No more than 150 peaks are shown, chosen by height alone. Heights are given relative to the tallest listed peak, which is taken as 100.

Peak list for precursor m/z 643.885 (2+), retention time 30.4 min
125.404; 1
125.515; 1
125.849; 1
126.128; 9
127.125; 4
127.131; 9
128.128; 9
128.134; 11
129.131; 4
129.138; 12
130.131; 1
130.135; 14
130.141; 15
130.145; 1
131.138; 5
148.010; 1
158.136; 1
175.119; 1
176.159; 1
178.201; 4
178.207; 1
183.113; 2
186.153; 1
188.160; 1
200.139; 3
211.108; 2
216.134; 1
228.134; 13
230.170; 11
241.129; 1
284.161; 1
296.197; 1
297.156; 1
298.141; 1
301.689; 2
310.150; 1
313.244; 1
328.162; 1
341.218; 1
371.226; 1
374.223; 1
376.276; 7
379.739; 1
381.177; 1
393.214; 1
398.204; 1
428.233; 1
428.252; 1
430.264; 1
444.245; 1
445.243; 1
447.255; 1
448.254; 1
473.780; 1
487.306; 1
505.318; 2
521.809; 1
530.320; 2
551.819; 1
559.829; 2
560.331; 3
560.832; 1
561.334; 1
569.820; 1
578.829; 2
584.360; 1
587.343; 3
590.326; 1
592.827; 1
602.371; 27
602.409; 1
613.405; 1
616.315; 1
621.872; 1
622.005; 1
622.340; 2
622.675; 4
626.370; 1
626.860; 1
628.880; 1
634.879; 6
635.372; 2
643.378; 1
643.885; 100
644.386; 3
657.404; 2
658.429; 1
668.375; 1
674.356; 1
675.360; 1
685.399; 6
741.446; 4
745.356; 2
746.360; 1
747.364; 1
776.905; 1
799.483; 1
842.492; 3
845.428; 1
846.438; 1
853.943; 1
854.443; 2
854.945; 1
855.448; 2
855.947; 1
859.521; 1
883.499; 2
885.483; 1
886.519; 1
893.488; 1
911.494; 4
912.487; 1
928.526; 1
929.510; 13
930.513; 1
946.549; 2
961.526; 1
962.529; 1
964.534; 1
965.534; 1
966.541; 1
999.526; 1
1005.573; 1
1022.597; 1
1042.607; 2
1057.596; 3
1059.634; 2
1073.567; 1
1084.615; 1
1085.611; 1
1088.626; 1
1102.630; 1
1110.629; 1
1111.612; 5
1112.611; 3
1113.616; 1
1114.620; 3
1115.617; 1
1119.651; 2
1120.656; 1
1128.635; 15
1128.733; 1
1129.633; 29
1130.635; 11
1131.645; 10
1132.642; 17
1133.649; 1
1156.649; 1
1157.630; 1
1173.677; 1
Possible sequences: {"LNLSTRPEK[+229.1629]": "99%"}
Elemental formula: C53[13C]4H100N15[15N]O17
Monoisotopic mass: 1285.7557 Da
Matched intensity: 62%
Bond coverage: 8 of 8
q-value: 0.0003
Precursor neutral mass: 1285.755 Da
What each peak is: 376.276 y1, 505.318 y2, 602.371 y3, 379.739 y4 2+, 859.521 y5, 430.264 y5 2+, 946.549 y6, 473.780 y6 2+, 1059.634 y7, 530.320 y7 2+, 1173.677 y8, 587.343 y8 2+, 228.134 b2, 341.218 b3, 428.252 b4, 685.399 b6, 911.494 b8, 487.306 y2-H2O, 584.360 y3-H2O, 741.446 y4-NH3, 371.226 y4-NH3 2+, 842.492 y5-NH3, 1042.607 y7-NH3, 521.809 y7-NH3 2+, 1156.649 y8-NH3, 578.829 y8-NH3 2+, 211.108 b2-NH3, 668.375 b6-NH3, 893.488 b8-H2O, 200.139 a2, 657.404 a6, 883.499 a8, 634.879 parent-H2O 2+, 635.372 parent-NH3 2+, 643.885 parent 2+, 230.170 whole tag, 126.128 tag reporter, 127.125 tag reporter, 127.131 tag reporter, 128.128 tag reporter, 128.134 tag reporter, 129.131 tag reporter, 129.138 tag reporter, 130.131 tag reporter, 130.135 tag reporter, 130.141 tag reporter, 130.145 tag reporter, 131.138 tag reporter, 644.386 parent 2+ iso1

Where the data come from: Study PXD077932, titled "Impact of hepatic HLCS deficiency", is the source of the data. The biological source of the sample is Mus musculus. Experimental condition: run type: fraction series; material: liver; genotype: Hlcs floxed; time: 24 h fasted; tmt mix: eGFP-injected control and iCre-injected Hlcs liver knockout; fraction: 16. The protease here was trypsin. Mass spectrometer: Orbitrap Fusion Lumos. Fragmentation method: HCD.